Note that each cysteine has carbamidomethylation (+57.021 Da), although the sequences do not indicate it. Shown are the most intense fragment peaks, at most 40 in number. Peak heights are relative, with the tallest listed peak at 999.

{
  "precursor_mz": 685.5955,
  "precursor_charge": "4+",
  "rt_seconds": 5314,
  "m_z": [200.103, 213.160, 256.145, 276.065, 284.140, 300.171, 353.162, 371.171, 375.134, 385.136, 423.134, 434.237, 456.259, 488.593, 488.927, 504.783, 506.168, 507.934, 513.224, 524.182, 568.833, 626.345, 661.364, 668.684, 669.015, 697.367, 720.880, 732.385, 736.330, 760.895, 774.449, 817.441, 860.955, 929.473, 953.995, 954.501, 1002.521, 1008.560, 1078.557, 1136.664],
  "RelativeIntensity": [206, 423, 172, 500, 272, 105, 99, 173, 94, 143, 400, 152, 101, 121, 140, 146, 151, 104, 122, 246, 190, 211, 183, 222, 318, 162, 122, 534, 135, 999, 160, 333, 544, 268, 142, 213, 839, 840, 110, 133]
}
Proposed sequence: IVCDFTPWSLGPDDKPHLNITASR, probability 0.99
Modifications: only the fixed ones
Formula: C122H187N33O37S
Theoretical neutral mass: 2738.3486 Da
Intensity explained: 87%
Bond coverage: 14 of 23
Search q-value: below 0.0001
Protein match: Periplasmic glucan biosynthesis protein, MdoG (Pden_4350, A1BA70)
Position in protein: 437-460
Taxon: Paracoccus denitrificans
Stretches of unproven order: I1-V2, C3-T6, P12-D13, N19-I20, T21-R24
Assigned peaks:
434.237	y4
661.364	y6
774.449	y7
456.259	y8 2+
1008.560	y9
504.783	y9 2+
1136.664	y10
568.833	y10 2+
626.345	y11 2+
732.385	y13 2+
488.593	y13 3+
760.895	y14 2+
817.441	y15 2+
860.955	y16 2+
953.995	y17 2+
1002.521	y18 2+
668.684	y18 3+
213.160	b2
736.330	b6
256.145	internal PW-CO
276.065	internal CD
284.140	internal PW
353.162	internal PWS-H2O
371.171	internal PWS
375.134	internal VCD
385.136	internal GPDD
423.134	internal CDF
524.182	internal CDFT
488.927	y13 3+ iso1
669.015	y18 3+ iso1
954.501	y17 2+ iso1

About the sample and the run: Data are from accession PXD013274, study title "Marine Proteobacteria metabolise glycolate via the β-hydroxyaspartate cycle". The sample comes from Paracoccus denitrificans PD1222. Recorded for this sample: strain: PD1222; material: cells; time: mid-exponential phase; extract: SDS lysate, tryptic peptides (SP3). The proteins had been digested by trypsin. Spectra from Q Exactive.